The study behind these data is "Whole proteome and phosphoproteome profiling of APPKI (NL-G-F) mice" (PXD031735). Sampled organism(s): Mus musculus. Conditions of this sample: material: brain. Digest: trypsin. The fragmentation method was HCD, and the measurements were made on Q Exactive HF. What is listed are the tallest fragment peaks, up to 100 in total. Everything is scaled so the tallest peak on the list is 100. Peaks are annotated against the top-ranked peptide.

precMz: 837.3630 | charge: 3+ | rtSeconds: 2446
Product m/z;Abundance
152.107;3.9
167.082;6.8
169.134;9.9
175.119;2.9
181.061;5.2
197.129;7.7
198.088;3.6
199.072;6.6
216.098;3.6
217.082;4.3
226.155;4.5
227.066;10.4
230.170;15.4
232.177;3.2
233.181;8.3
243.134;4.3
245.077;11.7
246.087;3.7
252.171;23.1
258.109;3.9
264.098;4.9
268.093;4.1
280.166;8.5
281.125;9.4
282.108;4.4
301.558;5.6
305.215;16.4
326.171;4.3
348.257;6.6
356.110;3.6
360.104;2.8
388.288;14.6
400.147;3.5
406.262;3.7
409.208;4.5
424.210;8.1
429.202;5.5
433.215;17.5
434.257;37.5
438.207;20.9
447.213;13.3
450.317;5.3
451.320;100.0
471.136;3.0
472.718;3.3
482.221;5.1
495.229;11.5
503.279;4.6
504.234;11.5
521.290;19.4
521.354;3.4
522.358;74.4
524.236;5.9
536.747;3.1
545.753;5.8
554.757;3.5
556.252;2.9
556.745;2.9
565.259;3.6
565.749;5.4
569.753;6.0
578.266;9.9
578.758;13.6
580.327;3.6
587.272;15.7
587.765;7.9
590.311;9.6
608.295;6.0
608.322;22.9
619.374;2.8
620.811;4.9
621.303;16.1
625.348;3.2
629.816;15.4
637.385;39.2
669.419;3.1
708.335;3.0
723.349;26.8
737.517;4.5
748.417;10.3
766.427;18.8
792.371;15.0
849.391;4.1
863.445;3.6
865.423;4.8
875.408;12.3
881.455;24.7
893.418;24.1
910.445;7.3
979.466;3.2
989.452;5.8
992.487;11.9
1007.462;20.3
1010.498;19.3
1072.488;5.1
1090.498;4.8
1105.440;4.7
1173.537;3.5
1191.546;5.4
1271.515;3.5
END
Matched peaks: internal TN-H2O 198.09, internal TN 216.10, internal ED-CO 217.08, internal ED-H2O 227.07, internal IE 243.13, internal ED 245.08, intact tag 305.22, internal DED 360.10, a1 406.26, b1 434.26, y1 451.32, b2-H2O 503.28, b2 521.29, y2 522.36, a3 580.33, b3-H2O 590.31, b3 608.32, y3-H2O 619.37, y3 637.39, b4 723.35, y4-H2O 748.42, y4 766.43, b5-H3PO4 792.37, y5-H2O 863.45, y5 881.46, b6-H3PO4 893.42, y6-H2O 992.49, b7-H3PO4 1007.46, y6 1010.50, b7 1105.44
Match: (+304.21)-ESSDS(+79.97)TNTT(+79.97)IEDEDAK(+304.21)
Estimated confidence: 0.70
Alternative assignments: (+304.21)-ESSDS(+79.97)TNT(+79.97)TIEDEDAK(+304.21) [0.15]; (+304.21)-ESSDST(+79.97)NTT(+79.97)IEDEDAK(+304.21) [0.15]
The fragments leave the site open.
Protein match: Calcium/calmodulin-dependent protein kinase type II subunit beta (Camk2b, P28652); Protein positions: 393-408; Protein's organism: Mus musculus; Observed mass: 2509.067 Da